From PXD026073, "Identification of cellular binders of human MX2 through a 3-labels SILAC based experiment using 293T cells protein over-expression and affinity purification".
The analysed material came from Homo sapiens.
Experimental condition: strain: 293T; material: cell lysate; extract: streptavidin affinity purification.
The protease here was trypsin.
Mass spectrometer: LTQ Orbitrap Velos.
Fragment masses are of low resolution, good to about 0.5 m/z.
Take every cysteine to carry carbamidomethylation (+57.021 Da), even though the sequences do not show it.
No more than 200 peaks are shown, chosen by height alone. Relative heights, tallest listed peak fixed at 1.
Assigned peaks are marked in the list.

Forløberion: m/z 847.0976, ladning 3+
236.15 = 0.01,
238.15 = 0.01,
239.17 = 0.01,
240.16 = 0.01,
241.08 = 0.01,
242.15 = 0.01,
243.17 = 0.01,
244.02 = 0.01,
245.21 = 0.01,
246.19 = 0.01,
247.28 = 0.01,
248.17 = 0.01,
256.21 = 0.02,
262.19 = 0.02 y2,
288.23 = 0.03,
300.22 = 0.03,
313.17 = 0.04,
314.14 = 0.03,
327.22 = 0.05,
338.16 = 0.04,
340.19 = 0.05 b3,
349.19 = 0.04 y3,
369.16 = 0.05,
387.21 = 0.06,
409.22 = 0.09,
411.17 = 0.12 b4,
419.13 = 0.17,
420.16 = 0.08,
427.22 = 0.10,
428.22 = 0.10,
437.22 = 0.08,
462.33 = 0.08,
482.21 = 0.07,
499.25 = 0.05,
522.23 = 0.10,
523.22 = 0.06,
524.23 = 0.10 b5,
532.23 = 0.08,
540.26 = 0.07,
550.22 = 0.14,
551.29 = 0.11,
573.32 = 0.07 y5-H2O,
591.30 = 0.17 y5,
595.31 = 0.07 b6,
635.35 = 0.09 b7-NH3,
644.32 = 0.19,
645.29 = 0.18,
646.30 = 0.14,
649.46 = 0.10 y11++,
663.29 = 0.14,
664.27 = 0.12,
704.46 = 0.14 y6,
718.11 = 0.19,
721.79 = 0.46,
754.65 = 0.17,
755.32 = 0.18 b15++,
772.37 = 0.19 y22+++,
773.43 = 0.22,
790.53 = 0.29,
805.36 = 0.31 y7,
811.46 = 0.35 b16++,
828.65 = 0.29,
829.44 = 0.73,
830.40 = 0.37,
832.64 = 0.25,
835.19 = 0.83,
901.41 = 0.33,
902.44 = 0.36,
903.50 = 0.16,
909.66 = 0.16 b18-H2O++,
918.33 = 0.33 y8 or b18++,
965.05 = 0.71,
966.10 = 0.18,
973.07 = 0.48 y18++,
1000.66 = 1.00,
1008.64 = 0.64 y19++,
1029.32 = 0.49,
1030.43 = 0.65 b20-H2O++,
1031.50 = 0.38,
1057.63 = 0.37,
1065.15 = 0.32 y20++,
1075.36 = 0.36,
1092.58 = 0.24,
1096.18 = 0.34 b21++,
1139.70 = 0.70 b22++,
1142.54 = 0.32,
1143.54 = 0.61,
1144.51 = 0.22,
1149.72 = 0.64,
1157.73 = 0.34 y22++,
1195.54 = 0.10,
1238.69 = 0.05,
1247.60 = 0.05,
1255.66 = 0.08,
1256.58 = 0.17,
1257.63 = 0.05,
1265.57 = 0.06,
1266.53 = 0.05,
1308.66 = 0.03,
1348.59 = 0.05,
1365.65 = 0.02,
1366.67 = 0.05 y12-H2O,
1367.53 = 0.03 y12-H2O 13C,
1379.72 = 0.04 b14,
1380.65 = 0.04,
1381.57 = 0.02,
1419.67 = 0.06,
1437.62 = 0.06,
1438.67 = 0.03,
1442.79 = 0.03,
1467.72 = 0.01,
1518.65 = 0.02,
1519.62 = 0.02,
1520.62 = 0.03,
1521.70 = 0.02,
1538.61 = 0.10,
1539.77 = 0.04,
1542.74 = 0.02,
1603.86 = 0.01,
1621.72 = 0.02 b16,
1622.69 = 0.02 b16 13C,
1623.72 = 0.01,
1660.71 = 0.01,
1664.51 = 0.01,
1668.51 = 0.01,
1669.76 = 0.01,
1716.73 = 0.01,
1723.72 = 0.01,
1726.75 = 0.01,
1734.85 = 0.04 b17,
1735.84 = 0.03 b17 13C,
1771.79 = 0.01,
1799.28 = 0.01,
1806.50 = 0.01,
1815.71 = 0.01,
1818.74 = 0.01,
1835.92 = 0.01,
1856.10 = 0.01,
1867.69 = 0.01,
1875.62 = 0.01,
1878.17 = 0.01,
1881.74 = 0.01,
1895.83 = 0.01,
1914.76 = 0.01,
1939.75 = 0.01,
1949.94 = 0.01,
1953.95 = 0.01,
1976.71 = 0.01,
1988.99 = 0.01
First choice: (+26.02)-AQNAIAGEGM(+15.99)GISHELITLEISSR - 75%
Observed mass: 2538.271 Da